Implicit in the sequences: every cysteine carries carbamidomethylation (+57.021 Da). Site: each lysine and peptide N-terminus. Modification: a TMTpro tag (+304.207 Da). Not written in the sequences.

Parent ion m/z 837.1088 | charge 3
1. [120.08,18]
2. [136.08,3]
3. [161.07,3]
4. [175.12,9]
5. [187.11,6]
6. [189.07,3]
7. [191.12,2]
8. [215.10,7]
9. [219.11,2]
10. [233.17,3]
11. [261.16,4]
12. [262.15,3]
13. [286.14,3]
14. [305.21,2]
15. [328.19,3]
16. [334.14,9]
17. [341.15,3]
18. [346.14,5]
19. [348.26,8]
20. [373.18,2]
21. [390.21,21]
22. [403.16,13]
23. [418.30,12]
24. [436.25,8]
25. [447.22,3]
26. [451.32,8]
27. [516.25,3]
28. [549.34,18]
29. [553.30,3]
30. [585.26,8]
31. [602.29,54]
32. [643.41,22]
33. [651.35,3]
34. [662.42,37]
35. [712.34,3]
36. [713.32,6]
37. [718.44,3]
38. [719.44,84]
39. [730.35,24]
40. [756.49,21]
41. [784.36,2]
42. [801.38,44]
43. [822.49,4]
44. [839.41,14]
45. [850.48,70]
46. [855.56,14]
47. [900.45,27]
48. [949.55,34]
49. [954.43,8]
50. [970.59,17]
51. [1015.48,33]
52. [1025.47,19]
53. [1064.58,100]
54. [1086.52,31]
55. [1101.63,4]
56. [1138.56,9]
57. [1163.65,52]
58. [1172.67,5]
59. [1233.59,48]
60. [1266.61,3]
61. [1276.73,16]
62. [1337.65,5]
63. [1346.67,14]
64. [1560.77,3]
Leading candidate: MLIGMVDVIFADVAQPDQSR (99%)
Monoisotopic mass: 2508.3041 Da
Precursor error: +0.2 ppm
Matched intensity: 82%
Bonds covered: 18 of 19
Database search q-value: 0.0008
Source protein: RCG32973 (Fbll1, A6HDI9)
Protein positions: 227-246
Measured neutral mass: 2508.305 Da
Order not shown by the fragments: P16-D17
Fragment ions: 120.08 [immonium F], 161.07 [internal GM-CO], 175.12 [y1+], 187.11 [internal VD-CO], 189.07 [internal GM], 191.12 [internal FA-CO], 215.10 [internal VD], 219.11 [internal FA], 233.17 [internal IF-CO], 261.16 [internal IF], 262.15 [y2+], 286.14 [internal ADV], 305.21 [cleaved tag], 328.19 [internal DVI], 334.14 [internal FAD], 341.15 [internal QPD], 346.14 [internal MVD], 373.18 [y3-NH3+], 390.21 [y3+], 403.16 [internal GMVD], 436.25 [b1+], 447.22 [internal IFAD], 549.34 [b2+], 585.26 [y5-NH3+], 602.29 [y5+], 662.42 [b3+], 712.34 [y6-H2O+], 713.32 [y6-NH3+], 719.44 [b4+], 730.35 [y6+], 784.36 [y7-NH3+], 801.38 [y7+], 822.49 [a5+], 850.48 [b5+], 900.45 [y8+], 949.55 [b6+], 1015.48 [y9+], 1064.58 [b7+], 1086.52 [y10+], 1163.65 [b8+], 1233.59 [y11+], 1276.73 [b9+], 1346.67 [y12+], 1560.77 [y14+]

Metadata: This sample is of Rattus norvegicus origin. enzyme=trypsin. Measurements were performed with Q Exactive HF as the instrument.